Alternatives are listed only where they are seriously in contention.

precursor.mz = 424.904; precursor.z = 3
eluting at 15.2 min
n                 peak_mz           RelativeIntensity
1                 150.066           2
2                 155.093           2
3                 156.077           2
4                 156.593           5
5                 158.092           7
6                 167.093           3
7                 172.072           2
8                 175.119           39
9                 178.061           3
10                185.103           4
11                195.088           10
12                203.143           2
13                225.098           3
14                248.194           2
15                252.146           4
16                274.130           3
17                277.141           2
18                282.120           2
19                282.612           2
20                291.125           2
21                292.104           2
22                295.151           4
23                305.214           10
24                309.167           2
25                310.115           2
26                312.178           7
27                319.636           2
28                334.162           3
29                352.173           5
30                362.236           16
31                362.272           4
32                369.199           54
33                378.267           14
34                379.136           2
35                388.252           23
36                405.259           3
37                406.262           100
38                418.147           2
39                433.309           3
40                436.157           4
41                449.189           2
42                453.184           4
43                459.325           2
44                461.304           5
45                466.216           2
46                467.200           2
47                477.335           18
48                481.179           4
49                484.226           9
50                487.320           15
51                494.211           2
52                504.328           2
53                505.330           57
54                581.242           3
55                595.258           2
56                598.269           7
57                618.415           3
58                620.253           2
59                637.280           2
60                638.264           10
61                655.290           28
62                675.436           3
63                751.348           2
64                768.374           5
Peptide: (+304.21)-TVLGNDGHR
Certainty: firm, 99%
PTMs: a TMTpro tag on the N-terminus
Chemical formula: C47[13C]7H90N16[15N]2O17
Explained intensity: 79%
Bond coverage: 8 of 8
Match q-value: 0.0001
Order taken from the database: none
Ion assignments:
y(2)^2: 156.593
y(1)-17: 158.092
int. GH-28: 167.093
int. GN: 172.072
y(1): 175.119
y(3)^2: 185.103
int. GH: 195.088
y(5)-17^2: 291.125
y(2)-17: 295.151
intact tag: 305.214
int. DGH: 310.115
y(2): 312.178
y(6)-17^2: 319.636
y(3)-17: 352.173
y(3): 369.199
a(1): 378.267
b(1): 406.262
y(4)-18: 466.216
y(4)-17: 467.200
a(2): 477.335
y(4): 484.226
b(2)-18: 487.320
b(2): 505.330
y(5)-17: 581.242
y(5): 598.269
b(3): 618.415
y(6)-18: 637.280
y(6)-17: 638.264
y(6): 655.290
b(4): 675.436
y(7)-17: 751.348
y(7): 768.374

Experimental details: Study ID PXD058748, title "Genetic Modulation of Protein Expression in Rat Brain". Sample species: Rattus norvegicus. The sample: material: whole brain. The proteins underwent trypsin digestion. Precursors were fragmented using HCD; instrument: Orbitrap Fusion.